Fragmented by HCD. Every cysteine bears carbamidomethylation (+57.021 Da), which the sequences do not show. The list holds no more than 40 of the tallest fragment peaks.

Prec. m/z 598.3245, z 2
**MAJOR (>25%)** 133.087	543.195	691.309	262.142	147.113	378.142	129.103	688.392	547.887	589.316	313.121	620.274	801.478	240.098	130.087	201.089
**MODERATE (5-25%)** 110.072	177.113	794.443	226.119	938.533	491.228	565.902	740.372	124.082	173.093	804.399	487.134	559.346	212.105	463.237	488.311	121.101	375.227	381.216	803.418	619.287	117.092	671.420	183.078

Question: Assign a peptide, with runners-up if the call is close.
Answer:
1) QEHIEALLDK (99%)

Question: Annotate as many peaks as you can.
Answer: b6-NH3 = 691.309, y2 = 262.142, y1 = 147.113, b3-NH3 = 378.142, y1-H2O = 129.103, y6 = 688.392, parent-H2O²⁺ = 589.316, b5-NH3 = 620.274, y7 = 801.478, b2-H2O = 240.098, y1-NH3 = 130.087, EA internal = 201.089, immonium H = 110.072, y8 = 938.533, b4-NH3 = 491.228, EA-CO internal = 173.093, b7-NH3 = 804.399, y5 = 559.346, y4 = 488.311, y3 = 375.227, b5-H2O = 619.287, EA-H2O internal = 183.078

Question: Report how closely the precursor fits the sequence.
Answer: The m/z calculates to 598.3195, so the error is +8.4 ppm.

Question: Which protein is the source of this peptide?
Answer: Serine/threonine-protein kinase B-raf (BRAF, P15056), residues 58 to 67.

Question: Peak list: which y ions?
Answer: y1, y2, y3, y4, y5, y6, y7 and y8.

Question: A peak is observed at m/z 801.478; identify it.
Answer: The signal at m/z 801.478 corresponds to y7, namely the last 7 residues (IEALLDK), charge 1+.